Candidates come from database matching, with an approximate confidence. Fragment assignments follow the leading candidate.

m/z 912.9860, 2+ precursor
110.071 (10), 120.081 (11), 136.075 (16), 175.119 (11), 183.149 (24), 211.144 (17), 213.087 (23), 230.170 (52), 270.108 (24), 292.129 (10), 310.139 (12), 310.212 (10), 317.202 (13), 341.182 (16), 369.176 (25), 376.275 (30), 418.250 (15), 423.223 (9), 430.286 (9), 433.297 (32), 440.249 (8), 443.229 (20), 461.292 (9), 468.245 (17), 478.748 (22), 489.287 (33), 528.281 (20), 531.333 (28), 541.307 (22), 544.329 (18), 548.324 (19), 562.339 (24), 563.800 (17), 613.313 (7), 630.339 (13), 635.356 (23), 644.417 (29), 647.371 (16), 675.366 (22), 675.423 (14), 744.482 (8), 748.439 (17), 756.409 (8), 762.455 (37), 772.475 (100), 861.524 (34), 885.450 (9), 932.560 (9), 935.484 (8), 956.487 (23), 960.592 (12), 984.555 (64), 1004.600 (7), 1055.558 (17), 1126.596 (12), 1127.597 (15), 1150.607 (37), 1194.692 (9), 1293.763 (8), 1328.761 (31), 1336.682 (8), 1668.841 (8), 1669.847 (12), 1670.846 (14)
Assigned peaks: 175.119: y1+ +R, 630.339: y5+, 1150.607: y9+, 1336.682: y10+ +W, 317.202: b1+ +(+229.16)-S, 418.250: b2+ +T, 489.287: b3+ +A, 675.366: b4+ +W, 935.484: b6+ +PY, 613.313: y5-NH3+, 461.292: a3+, 647.371: a4+, 120.081: imm(F), 136.075: imm(Y), 230.170: whole tag
Peptide matches:
#1 (+229.16)-STAWPYFLPMLNR, probability 99%
PTMs: a TMT 6/10/11-plex tag on the N-terminus; Calculated monoisotopic mass: 1823.9596 Da; Explained intensity: 22%; Cleavages seen: 7 of 12; Protein match: V-type proton ATPase subunit H (Atp6v1h, Q8BVE3); Residues: 120-132; Species: Mus musculus; Residues whose order the peaks leave open: P5-Y6, F7-L8, P9-N12

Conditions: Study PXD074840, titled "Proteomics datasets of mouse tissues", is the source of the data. This one is from Mus musculus. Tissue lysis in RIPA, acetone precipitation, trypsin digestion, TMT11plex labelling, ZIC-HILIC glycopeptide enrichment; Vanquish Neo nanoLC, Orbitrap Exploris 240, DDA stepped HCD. The sample: strain: C57BL/6N; sex: male and female mixed in TMT set. Peptides were produced with trypsin as the protease. Peptides were fragmented with HCD and the spectra were recorded on Orbitrap Exploris 240.